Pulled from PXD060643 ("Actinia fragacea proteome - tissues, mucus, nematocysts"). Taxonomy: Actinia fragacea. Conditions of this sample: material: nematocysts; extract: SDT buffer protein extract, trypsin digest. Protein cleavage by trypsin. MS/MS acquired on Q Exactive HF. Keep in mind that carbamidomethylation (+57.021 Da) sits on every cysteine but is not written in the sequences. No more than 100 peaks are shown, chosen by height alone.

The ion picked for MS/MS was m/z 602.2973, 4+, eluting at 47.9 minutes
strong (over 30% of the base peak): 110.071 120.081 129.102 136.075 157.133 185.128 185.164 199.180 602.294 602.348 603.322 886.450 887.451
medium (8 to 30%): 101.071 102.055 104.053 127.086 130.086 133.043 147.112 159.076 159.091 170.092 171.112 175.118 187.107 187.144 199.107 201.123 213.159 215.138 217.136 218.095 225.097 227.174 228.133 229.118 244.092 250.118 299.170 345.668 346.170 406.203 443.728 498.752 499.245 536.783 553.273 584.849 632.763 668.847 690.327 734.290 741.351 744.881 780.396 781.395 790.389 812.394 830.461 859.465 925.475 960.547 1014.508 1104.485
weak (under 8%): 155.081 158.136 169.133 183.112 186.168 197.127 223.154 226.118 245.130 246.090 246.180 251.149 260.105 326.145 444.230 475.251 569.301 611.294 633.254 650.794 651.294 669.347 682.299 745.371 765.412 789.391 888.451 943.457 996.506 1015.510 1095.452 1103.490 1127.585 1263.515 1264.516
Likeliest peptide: ALNMYSHTPTYIQPVHFGSSR
Probability correct: 0.99
Monoisotopic mass: 2405.1586 Da
Mass error: +0.6 ppm
Matched intensity: 51%
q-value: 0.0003
Order taken from the database: A1-L2, M4-T8, P9-Y11, G18-S20
Peak labels:
m/z 101.071: immonium Q
m/z 104.053: immonium M
m/z 110.071: immonium H
m/z 120.081: immonium F
m/z 136.075: immonium Y
m/z 157.133: a2
m/z 158.136: a2 M+1
m/z 169.133: internal-PV-CO
m/z 171.112: internal-TP-CO
m/z 175.118: y1
m/z 185.128: b2
m/z 197.127: internal-PV
m/z 199.107: internal-TP
m/z 218.095: internal-NM-CO
m/z 225.097: internal-SH
m/z 226.118: internal-QP
m/z 228.133: internal-LN
m/z 246.090: internal-NM
m/z 299.170: b3
m/z 326.145: internal-SHT
m/z 345.668: y6++
m/z 346.170: y6++ M+1
m/z 406.203: y4
m/z 443.728: y8++
m/z 444.230: y8++ M+1
m/z 475.251: internal-PTYI
m/z 498.752: y9-H2O++
m/z 499.245: y9-NH3++
m/z 553.273: y5
m/z 602.294: p++++
m/z 690.327: y6
m/z 741.351: y19+++
m/z 744.881: y13++
m/z 789.391: y7
m/z 886.450: y8
m/z 887.451: y8 M+1
m/z 888.451: y8 M+2
m/z 996.506: y9-H2O
m/z 1014.508: y9
m/z 1015.510: y9 M+1
m/z 1127.585: y10